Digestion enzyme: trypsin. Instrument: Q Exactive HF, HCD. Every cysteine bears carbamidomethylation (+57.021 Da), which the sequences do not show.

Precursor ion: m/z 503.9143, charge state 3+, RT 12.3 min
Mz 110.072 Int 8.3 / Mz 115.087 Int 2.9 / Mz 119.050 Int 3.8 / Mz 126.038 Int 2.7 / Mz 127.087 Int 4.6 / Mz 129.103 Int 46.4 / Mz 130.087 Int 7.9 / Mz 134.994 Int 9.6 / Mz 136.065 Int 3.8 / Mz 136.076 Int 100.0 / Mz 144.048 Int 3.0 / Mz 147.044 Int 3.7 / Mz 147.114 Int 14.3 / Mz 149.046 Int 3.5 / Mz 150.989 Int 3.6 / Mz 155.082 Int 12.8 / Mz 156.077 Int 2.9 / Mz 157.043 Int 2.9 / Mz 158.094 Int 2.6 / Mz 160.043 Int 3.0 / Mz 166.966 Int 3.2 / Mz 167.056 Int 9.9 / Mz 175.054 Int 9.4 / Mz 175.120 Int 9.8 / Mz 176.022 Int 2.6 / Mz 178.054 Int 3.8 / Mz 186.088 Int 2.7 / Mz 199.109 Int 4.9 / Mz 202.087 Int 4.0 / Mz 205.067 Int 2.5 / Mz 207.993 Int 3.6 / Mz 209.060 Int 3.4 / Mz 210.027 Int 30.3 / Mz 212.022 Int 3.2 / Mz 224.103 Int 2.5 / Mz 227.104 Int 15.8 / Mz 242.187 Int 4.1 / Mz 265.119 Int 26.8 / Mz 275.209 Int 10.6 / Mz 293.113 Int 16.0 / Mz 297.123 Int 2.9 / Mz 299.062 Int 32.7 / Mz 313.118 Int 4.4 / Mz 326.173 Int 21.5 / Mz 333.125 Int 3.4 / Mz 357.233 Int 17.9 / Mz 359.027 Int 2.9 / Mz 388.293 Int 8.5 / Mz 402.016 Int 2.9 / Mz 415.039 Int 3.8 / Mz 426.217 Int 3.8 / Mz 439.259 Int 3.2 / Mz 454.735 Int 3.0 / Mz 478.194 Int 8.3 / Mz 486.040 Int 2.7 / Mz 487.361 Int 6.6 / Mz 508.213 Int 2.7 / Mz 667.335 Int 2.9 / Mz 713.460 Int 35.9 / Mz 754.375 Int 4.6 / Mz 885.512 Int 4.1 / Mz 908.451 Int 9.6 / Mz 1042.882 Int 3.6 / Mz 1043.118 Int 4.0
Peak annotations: 147.114 -> y1 +K, 275.209 -> y2 +K, 388.293 -> y3 +L, 487.361 -> y4 +V, 713.460 -> y6 +PE, 357.233 -> y6 2+, 885.512 -> y8 +GD, 293.113 -> b2 +YE, 478.194 -> b4 +AN, 129.103 -> y1-H2O, 130.087 -> y1-NH3, 265.119 -> a2, 158.094 -> internal AN-CO, 186.088 -> internal AN, 199.109 -> internal PE-CO, 205.067 -> internal M[+15.9949]G, 227.104 -> internal PE, 242.187 -> internal LK, 326.173 -> internal PEV, 333.125 -> internal ANM[+15.9949], 439.259 -> internal PEVL, 136.076 -> imm. Y
Peptide: YEANM[+15.9949]GDPEVLKK
Estimated confidence: confident
Runners-up: -
Mods: oxidation on M5; Molecular formula: C65H104N16O23S; Error: +2.0 ppm; Explained intensity: 60%; Cleavages seen: 8 of 12; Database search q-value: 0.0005; Residues the ladder does not order: Y1-E2, A3-N4, G6-D7, P8-E9